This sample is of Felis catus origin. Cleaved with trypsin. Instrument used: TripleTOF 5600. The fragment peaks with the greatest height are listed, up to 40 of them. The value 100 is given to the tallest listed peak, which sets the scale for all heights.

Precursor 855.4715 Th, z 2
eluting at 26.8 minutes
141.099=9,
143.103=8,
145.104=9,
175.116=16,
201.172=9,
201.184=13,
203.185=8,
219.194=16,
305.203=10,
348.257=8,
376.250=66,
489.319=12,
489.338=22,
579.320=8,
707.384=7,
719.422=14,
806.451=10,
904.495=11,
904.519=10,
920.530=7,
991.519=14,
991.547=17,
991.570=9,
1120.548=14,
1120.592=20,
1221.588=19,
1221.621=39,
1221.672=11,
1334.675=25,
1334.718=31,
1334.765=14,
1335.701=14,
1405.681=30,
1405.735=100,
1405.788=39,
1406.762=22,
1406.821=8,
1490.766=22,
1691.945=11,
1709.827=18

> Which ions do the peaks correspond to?
y1 at 175.116, a1 at 348.257, b1 at 376.250, b2 at 489.338, y5 at 579.320, y6 at 707.384, b4 at 719.422, y7 at 806.451, b6 at 904.495, y9 at 991.519, y10 at 1120.592, y11 at 1221.621, y12 at 1334.718

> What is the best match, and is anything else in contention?
[iTRAQ8plex]-ALTEANVQYAAVR
Match probability: 99%

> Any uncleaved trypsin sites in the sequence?
It has none.

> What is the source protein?
Protein tyrosine phosphatase non-receptor type 23 (PTPN23, A0ABI8AR12), residues 643 to 655.

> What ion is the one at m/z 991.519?
m/z 991.519 = y9; the last 9 residues (ANVQYAAVR), charge 1+.

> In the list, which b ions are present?
b1, b2, b4 and b6.